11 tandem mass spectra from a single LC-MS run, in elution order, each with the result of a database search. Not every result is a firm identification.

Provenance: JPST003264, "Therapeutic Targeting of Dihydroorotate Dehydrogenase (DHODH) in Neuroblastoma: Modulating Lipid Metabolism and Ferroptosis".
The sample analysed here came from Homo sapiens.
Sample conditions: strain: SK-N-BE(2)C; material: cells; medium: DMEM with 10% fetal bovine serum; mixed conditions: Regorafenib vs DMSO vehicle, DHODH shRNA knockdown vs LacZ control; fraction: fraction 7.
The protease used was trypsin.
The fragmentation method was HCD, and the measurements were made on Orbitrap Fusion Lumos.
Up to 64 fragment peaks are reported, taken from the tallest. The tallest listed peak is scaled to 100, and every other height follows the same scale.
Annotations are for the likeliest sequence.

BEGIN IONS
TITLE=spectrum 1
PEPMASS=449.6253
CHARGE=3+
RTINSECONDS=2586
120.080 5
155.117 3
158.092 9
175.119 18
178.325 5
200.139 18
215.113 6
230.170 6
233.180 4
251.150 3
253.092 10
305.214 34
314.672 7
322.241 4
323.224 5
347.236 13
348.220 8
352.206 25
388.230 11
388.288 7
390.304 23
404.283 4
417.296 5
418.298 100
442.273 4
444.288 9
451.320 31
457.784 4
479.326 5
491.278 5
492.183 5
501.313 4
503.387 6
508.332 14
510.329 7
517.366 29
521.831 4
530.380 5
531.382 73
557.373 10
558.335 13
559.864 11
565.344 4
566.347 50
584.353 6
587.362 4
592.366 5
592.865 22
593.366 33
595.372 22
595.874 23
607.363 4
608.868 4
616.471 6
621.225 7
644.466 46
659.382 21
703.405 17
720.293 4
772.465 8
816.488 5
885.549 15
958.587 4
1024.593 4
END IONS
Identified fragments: 175.119 -> y1, 388.230 -> y4, 501.313 -> y5, 558.335 -> y6, 659.382 -> y7, 772.465 -> y8, 885.549 -> y9, 508.332 -> b7++, 158.092 -> y1-NH3, 215.113 -> y2-NH3, 557.373 -> b2-NH3, 305.214 -> whole tag
First choice: [TMTpro]-RLITGLGVGR with an M+1 precursor (fairly confident, 90%)
Calculated monoisotopic mass: 1344.8526 Da
Protein: Myb-binding protein 1A (MYBBP1A, Q9BQG0)
Protein positions: 76-85
Measured neutral mass: 1345.854 Da (M+1 peak)
Order taken from the database: V8-G9

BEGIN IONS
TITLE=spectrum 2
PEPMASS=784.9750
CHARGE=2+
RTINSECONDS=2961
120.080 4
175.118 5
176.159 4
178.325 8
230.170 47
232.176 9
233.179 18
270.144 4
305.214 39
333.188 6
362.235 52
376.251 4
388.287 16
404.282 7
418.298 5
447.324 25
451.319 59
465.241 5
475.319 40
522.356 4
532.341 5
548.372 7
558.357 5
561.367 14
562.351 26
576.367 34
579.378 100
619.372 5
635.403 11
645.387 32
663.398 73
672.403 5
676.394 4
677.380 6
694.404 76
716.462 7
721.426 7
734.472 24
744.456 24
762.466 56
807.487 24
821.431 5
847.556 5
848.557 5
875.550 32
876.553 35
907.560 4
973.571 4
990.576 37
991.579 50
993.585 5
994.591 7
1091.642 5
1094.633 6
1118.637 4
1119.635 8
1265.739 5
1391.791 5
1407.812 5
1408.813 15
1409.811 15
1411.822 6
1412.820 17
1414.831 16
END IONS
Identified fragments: 451.319 -> y1, 579.378 -> y2, 694.404 -> y3, 807.487 -> y4, 993.585 -> y6, 1094.633 -> y7, 362.235 -> b1, 475.319 -> b2, 576.367 -> b3, 663.398 -> b4, 762.466 -> b5, 875.550 -> b6, 990.576 -> b7, 1118.637 -> b8, 561.367 -> y2-H2O, 562.351 -> y2-NH3, 676.394 -> y3-H2O, 677.380 -> y3-NH3, 558.357 -> b3-H2O, 645.387 -> b4-H2O, 744.456 -> b5-H2O, 447.324 -> a2, 548.372 -> a3, 635.403 -> a4, 734.472 -> a5, 847.556 -> a6, 305.214 -> whole tag, 876.553 -> b6 iso1
First choice: [TMTpro]-GLTSVIN[Deamidated]QK[TMTpro] (confident, 99%)
Calculated monoisotopic mass: 1567.9431 Da
Protein: L-lactate dehydrogenase B chain (LDHB, P07195)
Protein positions: 300-308
Measured neutral mass: 1567.935 Da
Order taken from the database: none

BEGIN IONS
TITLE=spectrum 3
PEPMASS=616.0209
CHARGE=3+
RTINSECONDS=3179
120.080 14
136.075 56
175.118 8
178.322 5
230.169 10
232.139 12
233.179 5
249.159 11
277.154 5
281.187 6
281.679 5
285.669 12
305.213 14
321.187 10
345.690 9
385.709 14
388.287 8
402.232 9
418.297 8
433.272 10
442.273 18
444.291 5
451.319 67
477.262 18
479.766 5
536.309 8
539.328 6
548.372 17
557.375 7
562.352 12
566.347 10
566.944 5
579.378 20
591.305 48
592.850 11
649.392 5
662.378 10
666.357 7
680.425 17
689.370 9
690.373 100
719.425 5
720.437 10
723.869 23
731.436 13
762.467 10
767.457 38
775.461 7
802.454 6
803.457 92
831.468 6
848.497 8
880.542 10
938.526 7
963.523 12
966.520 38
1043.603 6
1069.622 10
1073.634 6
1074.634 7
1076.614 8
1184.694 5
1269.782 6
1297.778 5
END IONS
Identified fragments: 451.319 -> y1, 579.378 -> y2, 680.425 -> y3, 767.457 -> y4, 880.542 -> y5, 1043.603 -> y6, 477.262 -> b2, 591.305 -> b3, 690.373 -> b4, 803.457 -> b5, 966.520 -> b6, 562.352 -> y2-NH3, 281.679 -> y2-NH3++, 662.378 -> a4, 775.461 -> a5, 938.526 -> a6, 249.159 -> internal LY-CO, 277.154 -> internal LY, 136.075 -> Imm-Y, 305.213 -> whole tag
First choice: [TMTpro]-GN[Deamidated]NVLYISTQK[TMTpro] (fairly confident, 95%)
Calculated monoisotopic mass: 1845.0493 Da
Protein: U6 snRNA-associated Sm-like protein LSm6 (LSM6, P62312)
Protein positions: 67-77
Measured neutral mass: 1845.041 Da
Order taken from the database: G1-N2

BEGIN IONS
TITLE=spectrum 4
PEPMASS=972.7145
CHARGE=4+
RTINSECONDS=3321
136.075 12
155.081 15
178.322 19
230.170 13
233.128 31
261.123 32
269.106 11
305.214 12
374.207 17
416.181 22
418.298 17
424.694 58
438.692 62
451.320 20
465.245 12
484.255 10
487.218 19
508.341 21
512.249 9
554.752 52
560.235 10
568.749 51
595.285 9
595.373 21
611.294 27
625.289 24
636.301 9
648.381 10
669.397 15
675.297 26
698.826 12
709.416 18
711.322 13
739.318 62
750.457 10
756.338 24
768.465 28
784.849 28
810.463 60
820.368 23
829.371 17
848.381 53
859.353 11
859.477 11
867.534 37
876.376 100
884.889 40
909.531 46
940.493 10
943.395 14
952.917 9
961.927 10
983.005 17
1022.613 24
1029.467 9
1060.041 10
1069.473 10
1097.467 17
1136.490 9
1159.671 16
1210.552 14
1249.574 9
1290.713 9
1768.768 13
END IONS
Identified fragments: 451.320 -> y1, 508.341 -> y2, 595.373 -> y3, 709.416 -> y4, 810.463 -> y5, 909.531 -> y6, 1022.613 -> y7, 1159.671 -> y8, 1290.713 -> y9, 983.005 -> y15++, 1060.041 -> y17++, 465.245 -> b1, 739.318 -> b3, 876.376 -> b4, 438.692 -> b4++, 487.218 -> b5++, 1136.490 -> b6, 568.749 -> b6++, 1249.574 -> b7, 625.289 -> b7++, 698.826 -> b8++, 756.338 -> b9++, 784.849 -> b10++, 820.368 -> b11++, 1768.768 -> b12, 884.889 -> b12++, 961.927 -> b14++, 859.353 -> b4-NH3, 560.235 -> b6-NH3++, 952.917 -> b14-H2O++, 711.322 -> a3, 848.381 -> a4, 155.081 -> internal PG, 233.128 -> internal PY-CO, 261.123 -> internal PY, 269.106 -> internal MH, 374.207 -> internal PYL, 512.249 -> internal PGPPY, 636.301 -> internal PYLFD, 675.297 -> internal PPYTTD, 136.075 -> Imm-Y, 305.214 -> whole tag
First choice: [TMTpro]-C[Carbamidomethyl]C[Carbamidomethyl]NHPYLFDGAEPGPPYTTDMHLVTNSGK[TMTpro] with an M+1 precursor (confident, 99%)
Calculated monoisotopic mass: 3885.8410 Da
Protein: SWI/SNF-related matrix-associated actin-dependent regulator of chromatin subfamily A member 5 (SMARCA5, O60264)
Protein positions: 456-484
Measured neutral mass: 3886.829 Da (M+1 peak)
Order taken from the database: C2-N3, P13-G14, P15-D20

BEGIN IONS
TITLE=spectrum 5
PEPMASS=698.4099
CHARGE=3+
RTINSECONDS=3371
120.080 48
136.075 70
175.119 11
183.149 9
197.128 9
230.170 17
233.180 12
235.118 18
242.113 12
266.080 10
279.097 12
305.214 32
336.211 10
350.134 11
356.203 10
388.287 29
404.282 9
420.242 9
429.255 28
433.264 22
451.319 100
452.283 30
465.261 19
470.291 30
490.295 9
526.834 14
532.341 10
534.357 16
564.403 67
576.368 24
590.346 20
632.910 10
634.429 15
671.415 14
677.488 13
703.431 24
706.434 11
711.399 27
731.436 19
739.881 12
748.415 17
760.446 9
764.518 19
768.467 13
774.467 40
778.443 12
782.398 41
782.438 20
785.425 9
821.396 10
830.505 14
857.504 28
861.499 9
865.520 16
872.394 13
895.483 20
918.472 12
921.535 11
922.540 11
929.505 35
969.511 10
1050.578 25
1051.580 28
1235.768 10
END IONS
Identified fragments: 451.319 -> y1, 564.403 -> y2, 677.488 -> y3, 764.518 -> y4, 711.399 -> b3, 356.203 -> b3++, 782.438 -> b4, 929.505 -> b5, 465.261 -> b5++, 350.134 -> internal YDA, 120.080 -> Imm-F, 136.075 -> Imm-Y, 305.214 -> whole tag
First choice: K[TMTpro]YDAFLASESLIK[TMTpro] (leaning, 75%); else [TMTpro]-KYDAFLASESLIK[TMTpro] (doubtful, 10%); else anything else (doubtful, 15%)
Same sequence; the site is what is uncertain.
Protein: Large ribosomal subunit protein uL1 (RPL10A, P62906)
Protein positions: 106-118
Measured neutral mass: 2092.208 Da

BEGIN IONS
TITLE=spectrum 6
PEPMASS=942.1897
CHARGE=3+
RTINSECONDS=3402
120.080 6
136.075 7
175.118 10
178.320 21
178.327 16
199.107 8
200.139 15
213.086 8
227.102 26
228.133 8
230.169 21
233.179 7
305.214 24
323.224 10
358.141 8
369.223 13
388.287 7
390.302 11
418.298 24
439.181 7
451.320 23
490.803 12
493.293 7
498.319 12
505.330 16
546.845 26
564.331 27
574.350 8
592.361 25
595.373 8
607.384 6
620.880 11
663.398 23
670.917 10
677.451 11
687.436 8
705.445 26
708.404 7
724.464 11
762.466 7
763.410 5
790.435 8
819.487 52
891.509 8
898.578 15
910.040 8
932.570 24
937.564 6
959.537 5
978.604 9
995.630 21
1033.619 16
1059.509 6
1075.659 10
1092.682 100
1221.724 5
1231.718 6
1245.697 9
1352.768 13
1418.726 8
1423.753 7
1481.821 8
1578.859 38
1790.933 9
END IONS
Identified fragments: 175.118 -> y1, 369.223 -> y3, 898.578 -> y5, 995.630 -> y6, 498.319 -> y6++, 1092.682 -> y7, 546.845 -> y7++, 1221.724 -> y8, 1352.768 -> y9, 1578.859 -> y11, 1790.933 -> y13, 418.298 -> b1, 505.330 -> b2, 592.361 -> b3, 705.445 -> b4, 819.487 -> b5, 932.570 -> b6, 1033.619 -> b7, 1245.697 -> b9, 978.604 -> y6-NH3, 1075.659 -> y7-NH3, 574.350 -> b3-H2O, 687.436 -> b4-H2O, 390.302 -> a1, 677.451 -> a4, 199.107 -> internal TP, 200.139 -> internal LN-CO, 213.086 -> internal PD, 227.102 -> internal PE, 228.133 -> internal LN, 358.141 -> internal PEM, 439.181 -> internal PDPE, 724.464 -> internal PPPK[TMTpro], 305.214 -> whole tag
First choice: [TMTpro]-LSSLNLTPDPEMEPPPK[TMTpro]PPR with an M+1 precursor (confident, 99%)
Calculated monoisotopic mass: 2822.5497 Da
Protein: [F-actin]-monooxygenase MICAL1 (MICAL1, Q8TDZ2)
Protein positions: 816-835
Measured neutral mass: 2823.547 Da (M+1 peak)
Order taken from the database: P8-D9, P10-E11, P16-K17

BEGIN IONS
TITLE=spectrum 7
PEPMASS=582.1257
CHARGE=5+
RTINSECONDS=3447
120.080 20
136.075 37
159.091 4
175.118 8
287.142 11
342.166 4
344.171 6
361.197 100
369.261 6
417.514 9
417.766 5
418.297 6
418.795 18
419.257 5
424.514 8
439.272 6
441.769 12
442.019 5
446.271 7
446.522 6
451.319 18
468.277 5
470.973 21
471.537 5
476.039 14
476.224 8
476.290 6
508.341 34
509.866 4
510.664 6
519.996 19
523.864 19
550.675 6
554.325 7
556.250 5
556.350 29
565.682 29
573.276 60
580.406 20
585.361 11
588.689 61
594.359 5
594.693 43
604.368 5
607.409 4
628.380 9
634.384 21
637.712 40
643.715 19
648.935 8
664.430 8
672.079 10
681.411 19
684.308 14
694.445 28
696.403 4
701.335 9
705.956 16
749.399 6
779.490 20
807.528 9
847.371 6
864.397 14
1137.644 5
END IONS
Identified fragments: 175.118 -> y1, 361.197 -> y2, 476.224 -> y3, 573.276 -> y4, 287.142 -> y4++, 701.335 -> y5, 864.397 -> y6, 369.261 -> b1++, 418.795 -> b2++, 523.864 -> b4++, 580.406 -> b5++, 648.935 -> b6++, 705.956 -> b7++, 470.973 -> b7+++, 779.490 -> b8++, 519.996 -> b8+++, 565.682 -> b9+++, 594.693 -> b10+++, 643.715 -> b11+++, 681.411 -> b12+++, 344.171 -> y2-NH3, 556.250 -> y4-NH3, 684.308 -> y5-NH3, 342.166 -> y5-H2O++, 847.371 -> y6-NH3, 120.080 -> Imm-F, 136.075 -> Imm-Y, 159.091 -> Imm-W
First choice: [TMTpro]-K[TMTpro]VPLLHNFHSFLYQPDWR with an M+1 precursor (confident, 99%)
Calculated monoisotopic mass: 2904.6048 Da
Protein: Squalene synthase (FDFT1, P37268)
Protein positions: 93-110
Measured neutral mass: 2905.592 Da (M+1 peak)
Order taken from the database: P3-L4

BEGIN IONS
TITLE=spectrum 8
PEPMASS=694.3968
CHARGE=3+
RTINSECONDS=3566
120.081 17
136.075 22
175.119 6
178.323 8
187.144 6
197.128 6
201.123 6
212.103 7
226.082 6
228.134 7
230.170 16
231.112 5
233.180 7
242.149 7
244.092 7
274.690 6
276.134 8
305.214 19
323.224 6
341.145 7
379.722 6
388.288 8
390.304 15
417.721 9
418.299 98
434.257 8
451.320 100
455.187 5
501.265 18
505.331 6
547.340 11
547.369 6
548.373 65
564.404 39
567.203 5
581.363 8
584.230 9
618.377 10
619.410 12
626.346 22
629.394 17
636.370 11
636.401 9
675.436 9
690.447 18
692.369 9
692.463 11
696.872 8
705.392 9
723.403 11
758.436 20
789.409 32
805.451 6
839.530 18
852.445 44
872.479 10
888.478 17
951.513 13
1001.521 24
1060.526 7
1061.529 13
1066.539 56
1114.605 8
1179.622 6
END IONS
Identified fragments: 451.320 -> y1, 564.404 -> y2, 692.463 -> y3, 839.530 -> y4, 418.299 -> b1, 629.394 -> b3, 758.436 -> b4, 872.479 -> b5, 1001.521 -> b6, 1114.605 -> b7, 675.436 -> y3-NH3, 390.304 -> a1, 341.145 -> internal PNE, 455.187 -> internal PNEN, 584.230 -> internal PNENE, 120.081 -> Imm-F, 305.214 -> whole tag
First choice: [TMTpro]-IPNENELQFQIK[TMTpro] (confident, 99%)
Calculated monoisotopic mass: 2080.1814 Da
Protein: AP-2 complex subunit beta (AP2B1, P63010)
Protein positions: 844-855
Measured neutral mass: 2080.169 Da
Order taken from the database: P2-N3

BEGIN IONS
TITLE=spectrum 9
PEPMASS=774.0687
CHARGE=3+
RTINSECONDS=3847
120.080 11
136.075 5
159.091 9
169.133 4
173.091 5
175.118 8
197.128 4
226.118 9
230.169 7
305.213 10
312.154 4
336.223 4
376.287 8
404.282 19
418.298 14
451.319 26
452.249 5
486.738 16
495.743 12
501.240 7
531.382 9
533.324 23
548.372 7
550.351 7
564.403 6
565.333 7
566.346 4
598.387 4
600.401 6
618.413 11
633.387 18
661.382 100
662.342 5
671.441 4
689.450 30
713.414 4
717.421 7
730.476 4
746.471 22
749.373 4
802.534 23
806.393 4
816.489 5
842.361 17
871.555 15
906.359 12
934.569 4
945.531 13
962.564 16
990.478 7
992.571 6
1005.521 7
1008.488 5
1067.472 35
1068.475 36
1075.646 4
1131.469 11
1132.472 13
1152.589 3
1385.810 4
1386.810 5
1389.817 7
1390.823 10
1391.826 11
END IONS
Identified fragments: 175.118 -> y1, 906.359 -> y7, 1131.469 -> y9, 418.298 -> b1, 531.382 -> b2, 618.413 -> b3, 689.450 -> b4, 802.534 -> b5, 962.564 -> b6, 1075.646 -> b7, 501.240 -> y4-CH4SO, 842.361 -> y7-CH4SO, 1067.472 -> y9-CH4SO, 600.401 -> b3-H2O, 671.441 -> b4-H2O, 934.569 -> a6, 305.213 -> whole tag, 1068.475 -> y9-CH4SO iso1, 1132.472 -> y9 iso1
First choice: [TMTpro]-LLSALC[Carbamidomethyl]ILPQPEDM[Oxidation]NER with an M+1 precursor (fairly confident, 95%)
Calculated monoisotopic mass: 2318.1935 Da
Protein: Protein diaphanous homolog 1 (DIAPH1, O60610)
Protein positions: 262-278
Measured neutral mass: 2319.184 Da (M+1 peak)
Order taken from the database: P9-Q10, P11-E16

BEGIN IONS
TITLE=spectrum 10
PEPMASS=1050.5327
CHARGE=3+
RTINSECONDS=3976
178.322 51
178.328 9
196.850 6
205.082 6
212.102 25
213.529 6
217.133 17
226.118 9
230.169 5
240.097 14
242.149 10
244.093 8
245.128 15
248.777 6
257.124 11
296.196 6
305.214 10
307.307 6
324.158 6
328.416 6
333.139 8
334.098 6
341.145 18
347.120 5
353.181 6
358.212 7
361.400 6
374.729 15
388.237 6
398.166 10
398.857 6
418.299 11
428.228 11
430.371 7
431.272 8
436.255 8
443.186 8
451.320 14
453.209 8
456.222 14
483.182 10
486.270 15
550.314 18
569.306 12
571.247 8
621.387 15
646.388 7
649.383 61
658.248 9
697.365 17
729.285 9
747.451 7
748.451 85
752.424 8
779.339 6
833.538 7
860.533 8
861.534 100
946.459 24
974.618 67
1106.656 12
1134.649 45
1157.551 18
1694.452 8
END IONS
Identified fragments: 205.082 -> y2, 333.139 -> y3, 946.459 -> y8, 1157.551 -> y10, 550.314 -> b3, 649.383 -> b4, 748.451 -> b5, 861.534 -> b6, 974.618 -> b7, 1134.649 -> b8, 443.186 -> y4-H2O, 571.247 -> y5-H2O, 621.387 -> a4, 833.538 -> a6, 1106.656 -> a8, 212.102 -> internal PN, 217.133 -> internal PF-CO, 226.118 -> internal PQ, 242.149 -> internal IQ, 244.093 -> internal QD, 245.128 -> internal PF, 257.124 -> internal QQ, 341.145 -> internal PQD, 358.212 -> internal PFI, 398.166 -> internal PQDG, 456.222 -> internal PNPF, 486.270 -> internal VLIC[Carbamidomethyl], 569.306 -> internal PNPFI, 697.365 -> internal PNPFIQ, 305.214 -> whole tag
First choice: [TMTpro]-GTSVVLIC[Carbamidomethyl]PQDGM[Oxidation]EAIPNPFIQQQDA with an M+1 precursor (fairly confident, 85%); else anything else (doubtful, 15%)
Calculated monoisotopic mass: 3147.5541 Da
Protein: U6 snRNA-associated Sm-like protein LSm7 (LSM7, Q9UK45)
Protein positions: 78-103
Measured neutral mass: 3148.576 Da (M+1 peak)
Order taken from the database: G1-S3, P9-I16, P17-N18, P19-Q23, D25-A26

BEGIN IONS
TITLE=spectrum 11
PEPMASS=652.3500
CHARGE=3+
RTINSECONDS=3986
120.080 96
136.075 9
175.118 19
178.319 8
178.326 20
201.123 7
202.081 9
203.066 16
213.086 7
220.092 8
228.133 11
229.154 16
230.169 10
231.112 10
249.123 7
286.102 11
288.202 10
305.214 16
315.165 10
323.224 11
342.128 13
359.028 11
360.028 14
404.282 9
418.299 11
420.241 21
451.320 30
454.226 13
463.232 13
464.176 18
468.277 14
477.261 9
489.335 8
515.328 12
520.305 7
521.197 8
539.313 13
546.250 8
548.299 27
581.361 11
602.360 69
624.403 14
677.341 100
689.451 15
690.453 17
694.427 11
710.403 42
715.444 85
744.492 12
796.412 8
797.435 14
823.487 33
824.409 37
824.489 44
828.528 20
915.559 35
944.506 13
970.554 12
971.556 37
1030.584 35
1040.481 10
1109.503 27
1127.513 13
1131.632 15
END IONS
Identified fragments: 175.118 -> y1, 288.202 -> y2, 515.328 -> y4, 602.360 -> y5, 715.444 -> y6, 828.528 -> y7, 915.559 -> y8, 1030.584 -> y9, 1131.632 -> y10, 420.241 -> b1, 477.261 -> b2, 548.299 -> b3, 677.341 -> b4, 824.409 -> b5, 1040.481 -> b7, 1127.513 -> b8, 1109.503 -> b8-H2O, 520.305 -> a3, 796.412 -> a5, 201.123 -> internal SL, 202.081 -> internal SN, 203.066 -> internal DS, 228.133 -> internal NL, 231.112 -> internal FT-H2O, 249.123 -> internal FT, 315.165 -> internal ISN, 120.080 -> Imm-F, 305.214 -> whole tag
First choice: [TMTpro]-N[Deamidated]GAEFTDSLISNLLR (confident, 99%)
Calculated monoisotopic mass: 1954.0332 Da
Protein: ATP-dependent RNA helicase DHX8 (DHX8, Q14562)
Protein positions: 73-87
Measured neutral mass: 1954.028 Da
Order taken from the database: N12-L13